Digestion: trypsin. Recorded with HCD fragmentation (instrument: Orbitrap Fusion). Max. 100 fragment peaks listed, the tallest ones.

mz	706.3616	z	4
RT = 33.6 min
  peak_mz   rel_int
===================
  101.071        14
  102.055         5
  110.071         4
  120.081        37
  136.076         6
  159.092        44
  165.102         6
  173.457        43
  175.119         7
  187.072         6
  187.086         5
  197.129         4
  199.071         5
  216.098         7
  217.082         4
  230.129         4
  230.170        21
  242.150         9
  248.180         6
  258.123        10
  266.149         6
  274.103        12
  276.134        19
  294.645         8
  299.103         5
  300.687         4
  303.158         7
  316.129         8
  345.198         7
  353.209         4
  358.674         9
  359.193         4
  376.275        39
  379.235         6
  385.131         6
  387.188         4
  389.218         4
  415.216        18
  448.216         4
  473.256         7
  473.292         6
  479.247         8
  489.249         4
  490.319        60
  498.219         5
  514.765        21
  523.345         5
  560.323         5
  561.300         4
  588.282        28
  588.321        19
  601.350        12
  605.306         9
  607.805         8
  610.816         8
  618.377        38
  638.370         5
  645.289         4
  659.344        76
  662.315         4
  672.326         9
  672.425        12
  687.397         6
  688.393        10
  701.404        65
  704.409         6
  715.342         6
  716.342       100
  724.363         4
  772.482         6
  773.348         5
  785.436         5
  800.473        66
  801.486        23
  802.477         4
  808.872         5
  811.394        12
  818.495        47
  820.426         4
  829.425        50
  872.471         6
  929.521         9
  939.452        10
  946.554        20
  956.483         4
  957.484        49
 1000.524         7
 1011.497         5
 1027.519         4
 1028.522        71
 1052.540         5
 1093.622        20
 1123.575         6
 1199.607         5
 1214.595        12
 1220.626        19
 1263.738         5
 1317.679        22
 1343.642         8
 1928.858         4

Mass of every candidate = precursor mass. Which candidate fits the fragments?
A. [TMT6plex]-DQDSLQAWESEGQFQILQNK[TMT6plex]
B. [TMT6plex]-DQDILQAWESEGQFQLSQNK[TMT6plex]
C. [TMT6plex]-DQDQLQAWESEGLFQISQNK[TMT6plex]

Option C. Matched b and y ions by option: 6 for A, 11 for B and 17 for C.

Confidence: firm, 99%
Fragment matches:
101.071 immonium Q
102.055 immonium E
120.081 immonium F
159.092 immonium W
187.072 internal EG
199.071 internal ES-H2O
216.098 internal SQ
217.082 internal ES
230.129 internal AW-CO
230.170 cleaved tag
242.150 internal QL
258.123 internal AW
274.103 internal SEG
276.134 internal FQ
316.129 internal WE
345.198 b_1
353.209 y_4 2+
376.275 y_1
387.188 internal SEGL
389.218 internal LFQ
473.256 b_2
473.292 y_2-NH3
490.319 y_2
588.282 b_3
601.350 y_3-NH3
618.377 y_3
687.397 y_4-H2O
716.342 b_4
818.495 y_5
829.425 b_5
929.521 y_6-NH3
946.554 y_6
957.484 b_6
1000.524 a_7
1011.497 b_7-NH3
1028.522 b_7
1093.622 y_7
1214.595 b_8
1263.738 y_9
1343.642 b_9